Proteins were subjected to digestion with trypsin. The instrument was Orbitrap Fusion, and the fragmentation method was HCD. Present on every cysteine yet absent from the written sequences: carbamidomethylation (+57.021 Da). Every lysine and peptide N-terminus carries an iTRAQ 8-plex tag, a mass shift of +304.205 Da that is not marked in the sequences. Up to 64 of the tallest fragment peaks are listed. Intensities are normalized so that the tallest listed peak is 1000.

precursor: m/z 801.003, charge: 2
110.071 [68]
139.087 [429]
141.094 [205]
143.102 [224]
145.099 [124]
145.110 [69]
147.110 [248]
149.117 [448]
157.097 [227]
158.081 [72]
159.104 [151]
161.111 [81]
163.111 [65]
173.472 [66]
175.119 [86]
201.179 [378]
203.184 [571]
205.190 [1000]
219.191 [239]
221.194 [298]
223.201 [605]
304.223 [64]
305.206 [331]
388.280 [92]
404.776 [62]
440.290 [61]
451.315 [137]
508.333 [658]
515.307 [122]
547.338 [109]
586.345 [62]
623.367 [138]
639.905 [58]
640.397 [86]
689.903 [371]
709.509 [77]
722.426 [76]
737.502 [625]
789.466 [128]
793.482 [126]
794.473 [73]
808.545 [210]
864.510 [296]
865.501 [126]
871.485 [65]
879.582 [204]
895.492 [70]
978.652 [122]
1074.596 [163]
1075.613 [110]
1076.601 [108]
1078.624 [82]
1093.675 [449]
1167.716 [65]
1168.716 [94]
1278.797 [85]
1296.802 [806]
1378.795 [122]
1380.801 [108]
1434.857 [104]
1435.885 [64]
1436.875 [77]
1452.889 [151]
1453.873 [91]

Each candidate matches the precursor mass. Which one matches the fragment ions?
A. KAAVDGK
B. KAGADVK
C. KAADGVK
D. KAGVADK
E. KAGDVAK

A, KAAVDGK. Matches among the b and y ions: 12 for A, 5 for B, 7 for C, 5 for D and 5 for E.

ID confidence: 0.99
Fragment annotation:
| m/z | ion |
|---|---|
| 451.315 | y1 |
| 508.333 | y2 |
| 547.338 | b5++ |
| 623.367 | y3 |
| 709.509 | a1 |
| 722.426 | y4 |
| 737.502 | b1 |
| 793.482 | y5 |
| 808.545 | b2 |
| 864.510 | y6 |
| 879.582 | b3 |
| 978.652 | b4 |
| 1093.675 | b5 |